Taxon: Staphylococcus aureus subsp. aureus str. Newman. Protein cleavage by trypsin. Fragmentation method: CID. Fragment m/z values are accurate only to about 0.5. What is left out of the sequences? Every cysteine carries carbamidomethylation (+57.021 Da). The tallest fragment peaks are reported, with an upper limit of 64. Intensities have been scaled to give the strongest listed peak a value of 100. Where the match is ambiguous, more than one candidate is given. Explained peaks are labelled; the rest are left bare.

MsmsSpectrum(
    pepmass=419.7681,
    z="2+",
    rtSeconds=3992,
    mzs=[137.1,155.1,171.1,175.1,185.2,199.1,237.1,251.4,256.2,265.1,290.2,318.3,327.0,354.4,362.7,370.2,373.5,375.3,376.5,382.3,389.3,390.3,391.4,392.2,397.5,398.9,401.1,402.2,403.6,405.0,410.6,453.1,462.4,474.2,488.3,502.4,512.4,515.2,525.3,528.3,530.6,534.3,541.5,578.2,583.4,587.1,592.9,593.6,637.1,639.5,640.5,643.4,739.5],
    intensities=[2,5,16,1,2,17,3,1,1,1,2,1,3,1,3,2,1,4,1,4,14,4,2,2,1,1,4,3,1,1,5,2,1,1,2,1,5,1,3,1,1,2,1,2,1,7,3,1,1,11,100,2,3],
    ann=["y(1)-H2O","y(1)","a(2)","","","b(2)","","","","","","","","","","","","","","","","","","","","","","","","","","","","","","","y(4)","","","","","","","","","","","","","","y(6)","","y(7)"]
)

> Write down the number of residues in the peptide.
A total of 8 residues.

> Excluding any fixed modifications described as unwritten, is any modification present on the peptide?
Yes, modified as follows: a heavy SILAC label on K8.

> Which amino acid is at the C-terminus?
Lysine, written K.

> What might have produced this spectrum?
VVGAPFIK[+8.0142]
Match confidence: 0.98

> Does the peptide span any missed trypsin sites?
Missed sites: 0.

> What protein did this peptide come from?
ATP-dependent protease ATPase subunit HslU (hslU, A6QGF4), residues 77 to 84.

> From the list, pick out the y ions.
y1, y4, y6 and y7.

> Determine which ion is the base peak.
Ion y(6) is the peak at m/z 640.5: the last 6 residues (GAPFIK), charge 1+.